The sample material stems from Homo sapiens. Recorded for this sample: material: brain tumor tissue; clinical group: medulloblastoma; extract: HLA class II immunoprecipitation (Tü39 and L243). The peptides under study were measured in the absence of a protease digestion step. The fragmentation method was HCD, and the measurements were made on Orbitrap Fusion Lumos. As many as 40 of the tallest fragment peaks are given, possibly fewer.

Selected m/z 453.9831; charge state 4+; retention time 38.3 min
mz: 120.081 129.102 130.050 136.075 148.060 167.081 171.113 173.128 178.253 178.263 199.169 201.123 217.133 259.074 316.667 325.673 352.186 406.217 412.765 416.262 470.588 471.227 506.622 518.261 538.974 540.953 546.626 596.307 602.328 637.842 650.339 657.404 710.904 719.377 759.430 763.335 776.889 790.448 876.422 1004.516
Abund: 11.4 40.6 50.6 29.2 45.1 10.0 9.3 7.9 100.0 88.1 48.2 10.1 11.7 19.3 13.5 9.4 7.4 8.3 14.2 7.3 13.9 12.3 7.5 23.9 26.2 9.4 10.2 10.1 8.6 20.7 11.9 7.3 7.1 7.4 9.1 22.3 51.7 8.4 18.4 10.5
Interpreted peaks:
148.06: y1
471.23: b4
763.34: b6
876.42: b7
1004.52: b8
602.33: b10(2+)
637.84: b11(2+)
719.38: b12(2+)
776.89: b13(2+)
518.26: b13(3+)
130.05: y1-H2O
136.08: imm(Y)
Peptide matches:
  AQRDYELKKAAYDIE	firm, 99%
Mods: none | Share of listed intensity explained: 36% | Cleavages seen: 9 of 14 | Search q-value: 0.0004 | Organism: Homo sapiens | Precursor neutral mass: 1811.903 Da | Order not fixed by the main ion series: A1-D4, Y5-E6, K9-A10